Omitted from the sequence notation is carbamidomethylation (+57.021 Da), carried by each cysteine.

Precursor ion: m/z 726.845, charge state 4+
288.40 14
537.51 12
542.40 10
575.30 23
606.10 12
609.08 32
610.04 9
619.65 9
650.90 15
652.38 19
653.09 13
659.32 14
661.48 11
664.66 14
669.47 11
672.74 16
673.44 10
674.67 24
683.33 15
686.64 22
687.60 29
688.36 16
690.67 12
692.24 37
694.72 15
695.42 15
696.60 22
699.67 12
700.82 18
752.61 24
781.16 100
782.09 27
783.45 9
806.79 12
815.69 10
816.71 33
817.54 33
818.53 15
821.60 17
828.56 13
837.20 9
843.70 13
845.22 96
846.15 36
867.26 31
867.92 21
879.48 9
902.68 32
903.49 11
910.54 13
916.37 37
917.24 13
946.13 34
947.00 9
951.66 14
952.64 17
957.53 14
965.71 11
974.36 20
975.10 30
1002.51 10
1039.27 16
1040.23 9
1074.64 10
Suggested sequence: SAFHDKAAEGSDGAGAETEAGKLEASELR [high]
Modifications: none
Monoisotopic mass: 2903.3533 Da
Intensity explained: 41%
Bond coverage: 13 of 28
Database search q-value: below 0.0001
Protein: Hydroxysteroid (17-beta) dehydrogenase 1 (HSD17B1, Q1JQD0)
Organism: Bos taurus
Observed mass: 2903.351 Da
Order taken from the database: S1-F3, H4-A7, A16-E19, G21-E24, A25-R29
Fragment assignments: 288.40 is y2 or y5++, 537.51 is y10++, 575.30 is y5, 609.08 is b12++, 752.61 is y14++, 781.16 is y15++, 816.71 is y16++, 828.56 is b8, 845.22 is y17++, 867.26 is y26+++, 902.68 is y18++, 916.37 is b19++ or y27+++, 946.13 is y19++, 957.53 is b9, 1002.51 is y9, 1039.27 is y21++, 1074.64 is y22++

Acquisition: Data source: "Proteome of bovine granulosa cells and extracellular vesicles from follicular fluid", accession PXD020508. Species sampled: Bos taurus. Proteins were proteolysed with trypsin. Instrument used: LTQ Orbitrap Velos. MS2 resolution: low (0.5 m/z tolerance).